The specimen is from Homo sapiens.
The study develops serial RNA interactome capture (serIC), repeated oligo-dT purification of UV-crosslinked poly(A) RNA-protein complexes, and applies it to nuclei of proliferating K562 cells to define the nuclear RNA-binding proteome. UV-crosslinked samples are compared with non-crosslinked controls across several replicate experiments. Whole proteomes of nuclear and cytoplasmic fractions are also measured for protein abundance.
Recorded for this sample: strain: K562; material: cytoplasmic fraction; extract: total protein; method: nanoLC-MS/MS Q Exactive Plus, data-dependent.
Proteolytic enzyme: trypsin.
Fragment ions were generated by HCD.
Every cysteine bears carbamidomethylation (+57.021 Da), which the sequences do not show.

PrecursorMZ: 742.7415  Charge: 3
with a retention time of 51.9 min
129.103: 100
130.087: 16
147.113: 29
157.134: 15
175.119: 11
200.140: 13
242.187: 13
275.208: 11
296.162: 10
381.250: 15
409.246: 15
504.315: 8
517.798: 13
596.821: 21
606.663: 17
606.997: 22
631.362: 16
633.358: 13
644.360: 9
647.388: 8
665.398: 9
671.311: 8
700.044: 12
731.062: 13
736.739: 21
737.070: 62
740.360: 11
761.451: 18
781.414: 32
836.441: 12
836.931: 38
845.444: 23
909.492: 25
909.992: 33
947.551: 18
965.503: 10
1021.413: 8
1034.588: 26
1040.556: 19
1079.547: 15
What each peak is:
m/z 147.113: y1
m/z 275.208: y2
m/z 504.315: y4
m/z 633.358: y5
m/z 761.451: y6
m/z 947.551: y8
m/z 1034.588: y9
m/z 517.798: y9++
m/z 631.362: y11++
m/z 781.414: y14++
m/z 845.444: y15++
m/z 909.492: y16++
m/z 644.360: y17+++
m/z 296.162: b3
m/z 409.246: b4
m/z 665.398: b6
m/z 965.503: b9
m/z 1079.547: b10
m/z 596.821: b11++
m/z 1040.556: b19++
m/z 129.103: y1-H2O
m/z 130.087: y1-NH3
m/z 836.441: y15-H2O++
m/z 836.931: y15-NH3++
m/z 647.388: b6-H2O
m/z 381.250: a4
m/z 736.739: precursor-H2O+++
m/z 737.070: precursor-NH3+++
m/z 242.187: internal LK
m/z 909.992: y16++ M+1
Candidate: [Gln->pyro-Glu]-QALLKQGQDNLSSVKETQKK, probability 99%
Modifications: cyclisation to pyroglutamate on the N-terminus
Chemical formula: C95H164N28O33
Precursor error: +0.5 ppm
Intensity explained: 84%
From protein: Endoplasmic reticulum resident protein 29 (ERP29, P30040)
Observed mass: 2225.203 Da
Residues the ladder does not order: Q1-L3, G7-D9, S13-V14, T17-Q18